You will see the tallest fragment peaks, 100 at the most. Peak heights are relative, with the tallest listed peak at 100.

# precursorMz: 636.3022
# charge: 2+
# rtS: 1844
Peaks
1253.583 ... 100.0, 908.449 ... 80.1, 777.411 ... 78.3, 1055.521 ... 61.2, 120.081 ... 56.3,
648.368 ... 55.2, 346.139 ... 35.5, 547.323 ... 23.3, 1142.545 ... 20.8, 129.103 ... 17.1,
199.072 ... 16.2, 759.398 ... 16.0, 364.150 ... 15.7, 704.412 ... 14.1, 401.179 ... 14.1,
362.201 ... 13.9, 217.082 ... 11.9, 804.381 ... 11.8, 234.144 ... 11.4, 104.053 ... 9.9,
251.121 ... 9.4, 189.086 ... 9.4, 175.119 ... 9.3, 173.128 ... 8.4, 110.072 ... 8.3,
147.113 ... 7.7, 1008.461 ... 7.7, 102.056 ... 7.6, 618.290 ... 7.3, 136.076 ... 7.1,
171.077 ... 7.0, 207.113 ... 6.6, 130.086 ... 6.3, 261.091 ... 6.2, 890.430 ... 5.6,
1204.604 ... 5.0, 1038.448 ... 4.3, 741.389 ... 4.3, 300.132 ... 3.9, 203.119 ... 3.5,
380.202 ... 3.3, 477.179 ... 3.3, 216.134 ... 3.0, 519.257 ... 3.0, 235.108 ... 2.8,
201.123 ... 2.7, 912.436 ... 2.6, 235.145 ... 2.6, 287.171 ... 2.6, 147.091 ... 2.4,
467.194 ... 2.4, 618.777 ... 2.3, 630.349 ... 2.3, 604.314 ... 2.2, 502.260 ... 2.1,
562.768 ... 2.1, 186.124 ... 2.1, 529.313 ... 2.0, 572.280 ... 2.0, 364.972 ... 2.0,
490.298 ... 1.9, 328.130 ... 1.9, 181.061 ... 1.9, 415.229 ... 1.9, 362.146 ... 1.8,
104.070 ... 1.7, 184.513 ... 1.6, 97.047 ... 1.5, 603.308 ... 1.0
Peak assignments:
- y1, 147.113
- y2, 234.144
- y4, 362.201
- y5, 490.298
- y6, 547.323
- y7, 648.368
- y8, 777.411
- y9, 908.449
- y10, 1055.521
- y11, 1142.545
- b2, 217.082
- b3, 364.150
- b10, 1038.448
- y1-18, 129.103
- y1-17, 130.086
- y2-18, 216.134
- y3-18, 287.171
- y6-18, 529.313
- y8-18, 759.398
- y8-18(2+), 380.202
- y10-18(2+), 519.257
- y11-18(2+), 562.768
- b2-18, 199.072
- b3-18, 346.139
- b4-18, 477.179
- a1, 102.056
- a2, 189.086
- int(GK), 186.124
- int(SF-28), 207.113
- int(SF), 235.108
- int(ME), 261.091
- M immonium, 104.053
- F immonium, 120.081
Possible peptides:
#1 ESFMETGKGASK [confident]
Molecular formula: C53H86N14O20S
Calculated mass: 1270.5864 Da
Precursor mass error: +2.7 ppm
Matched intensity: 69%
Bond coverage: 10 of 11
Protein match: Interferon-inducible double-stranded RNA-dependent protein kinase activator A (PRKRA, O75569)
Residues: 166-177
Residues the ladder does not order: G9-A10

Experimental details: Source organism: Homo sapiens. Conditions of this sample: extract: MHC class I immunoprecipitated peptides. These are peptides measured without any protease digest. Acquired on orbitrap.